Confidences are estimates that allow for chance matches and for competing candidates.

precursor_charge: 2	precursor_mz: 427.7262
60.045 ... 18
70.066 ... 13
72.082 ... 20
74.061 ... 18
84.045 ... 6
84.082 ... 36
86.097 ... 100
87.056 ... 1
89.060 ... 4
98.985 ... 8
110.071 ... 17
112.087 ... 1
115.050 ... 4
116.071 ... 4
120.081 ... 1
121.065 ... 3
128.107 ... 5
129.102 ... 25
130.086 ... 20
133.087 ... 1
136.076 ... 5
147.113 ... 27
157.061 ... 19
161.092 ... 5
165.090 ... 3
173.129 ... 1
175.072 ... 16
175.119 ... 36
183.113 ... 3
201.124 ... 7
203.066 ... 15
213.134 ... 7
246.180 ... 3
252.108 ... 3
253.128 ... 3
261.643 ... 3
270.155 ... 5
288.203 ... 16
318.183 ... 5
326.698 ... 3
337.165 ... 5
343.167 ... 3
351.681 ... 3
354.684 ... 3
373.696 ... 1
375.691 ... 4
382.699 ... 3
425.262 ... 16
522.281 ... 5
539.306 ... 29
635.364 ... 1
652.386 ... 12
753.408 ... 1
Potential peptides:
* SDLNHLR: 0.99
Intensity explained: 52%
Bond coverage: 5 of 6
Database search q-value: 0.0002
Neutral mass: 853.438 Da
Order not fixed by the main ion series: S1-D2
Assignments:
175.119 → y1
288.203 → y2
425.262 → y3
539.306 → y4
270.155 → y4²⁺
652.386 → y5
326.698 → y5²⁺
203.066 → b2
522.281 → y4-NH3
261.643 → y4-NH3²⁺
635.364 → y5-NH3
318.183 → y5-NH3²⁺
60.045 → a1
175.072 → a2
252.108 → internal-NH
86.097 → imm. L/I
87.056 → imm. N
110.071 → imm. H
112.087 → imm. R-NH3

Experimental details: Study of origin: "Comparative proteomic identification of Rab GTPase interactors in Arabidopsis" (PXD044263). The biological material was derived from Arabidopsis thaliana. Conditions of this sample: strain: Col-0; material: roots; treatment: naphthyl acetic acid; dose: 5 µM; time: 3 days after treatment (17 days growth); medium: 0.3x Murashige and Skoog, 1% sucrose, liquid; extract: anti-GFP co-immunoprecipitation of crosslinked microsomes. Protein digestion was performed with trypsin. MS used: Q Exactive.